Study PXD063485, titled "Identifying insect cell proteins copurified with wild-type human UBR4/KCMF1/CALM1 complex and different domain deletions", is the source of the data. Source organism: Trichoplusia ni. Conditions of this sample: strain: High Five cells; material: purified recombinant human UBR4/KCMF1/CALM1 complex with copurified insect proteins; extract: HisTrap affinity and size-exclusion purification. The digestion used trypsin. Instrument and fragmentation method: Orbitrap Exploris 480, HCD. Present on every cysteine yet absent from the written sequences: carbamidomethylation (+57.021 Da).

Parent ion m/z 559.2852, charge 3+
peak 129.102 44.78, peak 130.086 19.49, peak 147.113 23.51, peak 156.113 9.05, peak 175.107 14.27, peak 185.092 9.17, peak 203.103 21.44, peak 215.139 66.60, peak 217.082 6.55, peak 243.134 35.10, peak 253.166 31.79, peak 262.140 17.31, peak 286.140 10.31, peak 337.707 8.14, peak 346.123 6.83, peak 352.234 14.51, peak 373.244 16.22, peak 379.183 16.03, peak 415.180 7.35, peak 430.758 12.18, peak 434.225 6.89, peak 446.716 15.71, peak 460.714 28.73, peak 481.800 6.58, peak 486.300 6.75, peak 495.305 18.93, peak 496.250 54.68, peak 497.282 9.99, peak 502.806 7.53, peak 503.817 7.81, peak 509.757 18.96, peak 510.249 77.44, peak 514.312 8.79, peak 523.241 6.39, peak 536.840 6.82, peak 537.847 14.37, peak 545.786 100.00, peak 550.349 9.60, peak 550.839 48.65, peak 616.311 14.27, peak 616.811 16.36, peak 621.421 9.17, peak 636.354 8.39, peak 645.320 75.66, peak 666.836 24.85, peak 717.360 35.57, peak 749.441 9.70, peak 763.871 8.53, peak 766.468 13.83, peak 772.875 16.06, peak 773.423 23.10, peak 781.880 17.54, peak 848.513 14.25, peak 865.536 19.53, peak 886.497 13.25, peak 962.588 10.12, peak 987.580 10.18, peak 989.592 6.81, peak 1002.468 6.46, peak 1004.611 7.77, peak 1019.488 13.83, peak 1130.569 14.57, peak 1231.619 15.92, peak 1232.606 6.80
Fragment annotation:
y1 +K: 147.113
y2 +D: 262.140
y4 +TA: 434.225
y6 +PN: 645.320
y7 +K: 773.423
y8 +L: 886.497
y10 +DE: 1130.569
y11 +T: 1231.619
y11²⁺: 616.311
y12²⁺ +T: 666.836
y13²⁺ +T: 717.360
y14²⁺ +E: 781.880
b2 +IE: 243.134
y1-H2O: 129.102
y1-NH3: 130.086
y14-H2O²⁺: 772.875
a2: 215.139
TDE internal: 346.123
y11²⁺ 13C: 616.811
Likeliest peptide: IETTTDELKPNTADK
Assignment confidence: almost certain
Bond coverage: 11 of 14; Source protein: Neurobeachin isoform X1 (LOC113502961, A0A7E5WIJ5); Protein's organism: Trichoplusia ni; Order not shown by the fragments: D6-E7, P10-N11, T12-A13